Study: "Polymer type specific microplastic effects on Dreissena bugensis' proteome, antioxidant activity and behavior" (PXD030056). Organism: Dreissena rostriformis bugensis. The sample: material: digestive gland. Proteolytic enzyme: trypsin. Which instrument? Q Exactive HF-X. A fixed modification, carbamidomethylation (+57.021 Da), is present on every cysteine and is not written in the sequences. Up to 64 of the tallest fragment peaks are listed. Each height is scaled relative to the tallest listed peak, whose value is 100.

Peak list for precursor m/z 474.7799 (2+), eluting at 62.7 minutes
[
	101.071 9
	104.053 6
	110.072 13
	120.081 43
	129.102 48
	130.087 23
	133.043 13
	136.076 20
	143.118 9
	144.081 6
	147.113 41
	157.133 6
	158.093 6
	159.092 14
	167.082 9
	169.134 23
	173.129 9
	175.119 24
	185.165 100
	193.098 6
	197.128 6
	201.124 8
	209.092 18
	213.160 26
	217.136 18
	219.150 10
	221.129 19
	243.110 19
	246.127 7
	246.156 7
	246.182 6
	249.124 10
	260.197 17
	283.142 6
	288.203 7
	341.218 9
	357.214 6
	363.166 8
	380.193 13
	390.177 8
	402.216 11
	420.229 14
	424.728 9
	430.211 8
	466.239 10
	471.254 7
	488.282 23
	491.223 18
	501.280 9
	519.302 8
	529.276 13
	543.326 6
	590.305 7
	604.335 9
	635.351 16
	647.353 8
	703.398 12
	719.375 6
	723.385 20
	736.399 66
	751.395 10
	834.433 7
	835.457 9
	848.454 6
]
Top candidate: LVTFNQVK (prob. 99%)
Modified residues: none; Elemental formula: C44H73N11O12; Calculated mass: 947.5440 Da; Precursor error: +1.3 ppm; Bond coverage: 5 of 7; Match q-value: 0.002; Residues whose order the peaks leave open: L1-V2, N5-Q6
Assignments: 101.07 -> Imm-Q; 120.08 -> Imm-F; 129.10 -> y1-H2O; 130.09 -> y1-NH3; 147.11 -> y1; 185.17 -> a2; 213.16 -> b2; 246.18 -> y2; 357.21 -> y3-NH3; 363.17 -> int TFN; 390.18 -> int FNQ; 471.25 -> y4-NH3; 488.28 -> y4; 491.22 -> int TFNQ; 635.35 -> y5; 719.38 -> y6-NH3; 736.40 -> y6